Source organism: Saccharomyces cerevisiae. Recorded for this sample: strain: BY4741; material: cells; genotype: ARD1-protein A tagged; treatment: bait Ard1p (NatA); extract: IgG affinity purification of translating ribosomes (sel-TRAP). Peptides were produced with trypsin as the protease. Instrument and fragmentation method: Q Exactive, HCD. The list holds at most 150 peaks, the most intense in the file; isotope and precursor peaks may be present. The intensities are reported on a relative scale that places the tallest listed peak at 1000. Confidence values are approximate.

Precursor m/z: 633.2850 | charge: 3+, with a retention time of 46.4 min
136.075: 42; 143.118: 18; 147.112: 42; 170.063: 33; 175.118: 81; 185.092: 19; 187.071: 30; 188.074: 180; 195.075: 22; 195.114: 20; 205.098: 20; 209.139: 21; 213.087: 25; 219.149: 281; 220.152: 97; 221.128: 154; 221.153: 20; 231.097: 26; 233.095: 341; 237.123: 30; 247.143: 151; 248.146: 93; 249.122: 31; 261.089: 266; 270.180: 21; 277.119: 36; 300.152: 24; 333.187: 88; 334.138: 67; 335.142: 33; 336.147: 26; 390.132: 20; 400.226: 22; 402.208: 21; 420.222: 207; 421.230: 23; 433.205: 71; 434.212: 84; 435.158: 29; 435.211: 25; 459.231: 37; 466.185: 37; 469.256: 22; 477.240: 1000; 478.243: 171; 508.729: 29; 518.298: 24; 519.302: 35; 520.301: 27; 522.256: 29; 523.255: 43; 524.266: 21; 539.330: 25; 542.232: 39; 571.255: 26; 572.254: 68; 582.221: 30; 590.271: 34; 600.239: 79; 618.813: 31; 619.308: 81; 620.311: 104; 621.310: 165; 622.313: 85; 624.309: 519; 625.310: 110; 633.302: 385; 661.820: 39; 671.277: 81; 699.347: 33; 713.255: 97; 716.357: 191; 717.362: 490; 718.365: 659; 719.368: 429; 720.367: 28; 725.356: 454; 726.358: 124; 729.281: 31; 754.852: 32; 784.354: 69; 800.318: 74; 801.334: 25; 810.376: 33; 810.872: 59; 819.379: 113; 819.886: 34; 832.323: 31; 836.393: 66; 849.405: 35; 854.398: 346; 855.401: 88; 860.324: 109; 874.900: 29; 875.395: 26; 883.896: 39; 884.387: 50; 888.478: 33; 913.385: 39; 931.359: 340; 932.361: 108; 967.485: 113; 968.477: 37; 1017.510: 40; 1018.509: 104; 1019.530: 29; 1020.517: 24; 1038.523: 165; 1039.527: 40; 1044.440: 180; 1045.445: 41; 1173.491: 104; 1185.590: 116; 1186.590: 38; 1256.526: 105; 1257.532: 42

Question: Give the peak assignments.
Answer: y1 +R at 175.118 | y3 +TG at 333.187 | y4 +S at 420.222 | y5 +G at 477.240 | y6 +F at 624.309 | y7 +T at 725.356 | y8 +E at 854.398 | y9 +I at 967.485 | y10 +A at 1038.523 | y11 +F at 1185.590 | y12++ +H at 661.820 | y14++ +GE at 754.852 | y15++ +E at 819.379 | y16++ +E at 883.896 | b2 +ME at 261.089 | b3 +E at 390.132 | b6 +GEH at 713.255 | b7 +F at 860.324 | b8 +A at 931.359 | b8++ at 466.185 | b9 +I at 1044.440 | b10 +E at 1173.491 | y4-H2O at 402.208 | y5-H2O at 459.231 | y8-H2O at 836.393 | y10-H2O at 1020.517 | y15-H2O++ at 810.376 | y15-NH3++ at 810.872 | y16-H2O++ at 874.900 | b11-H2O at 1256.526 | a2 at 233.095 | a7 at 832.323 | EG internal at 187.071 | FG internal at 205.098 | ET-H2O internal at 213.087 | TF-CO internal at 221.128 | ET internal at 231.097 | TF internal at 249.122 | HFAI internal at 469.256 | y5 M+1 at 478.243 | y6 M+1 at 625.310 | y7 M+1 at 726.358 | y15++ M+1 at 819.886 | y8 M+1 at 855.401 | y16-H2O++ M+1 at 875.395 | b8 M+1 at 932.361 | y10 M+1 at 1039.527 | b9 M+1 at 1045.445 | y11 M+1 at 1186.590 | b11-H2O M+1 at 1257.532

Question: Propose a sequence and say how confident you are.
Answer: MEEGEHFAIETFGSTGR - very strong